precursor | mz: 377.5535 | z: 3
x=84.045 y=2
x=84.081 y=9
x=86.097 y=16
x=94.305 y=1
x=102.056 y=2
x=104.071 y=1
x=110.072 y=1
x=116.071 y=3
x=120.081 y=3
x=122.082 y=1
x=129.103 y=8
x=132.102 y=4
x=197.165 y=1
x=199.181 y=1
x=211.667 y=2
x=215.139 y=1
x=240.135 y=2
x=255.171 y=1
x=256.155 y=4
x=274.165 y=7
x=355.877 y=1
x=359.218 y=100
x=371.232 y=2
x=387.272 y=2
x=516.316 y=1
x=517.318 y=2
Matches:
* KELEGKINSL	toss-up, 60%
Neutral mass: 1129.639 Da
Labelled peaks:
84.045	imm(E-H2O)
84.081	imm(K-NH3)
86.097	imm(L/I)
102.056	imm(E)
132.102	y1
240.135	b2-H2O
371.232	b3

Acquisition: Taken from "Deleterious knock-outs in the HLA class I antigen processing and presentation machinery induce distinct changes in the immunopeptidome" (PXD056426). The biological material was derived from Homo sapiens. Sample conditions: strain: HAP1; material: cultured cells; extract: HLA class I immunopeptides (W6/32 immunoprecipitation). Measurement was carried out with no protease digestion. MS/MS on Q Exactive HF, fragmentation by HCD.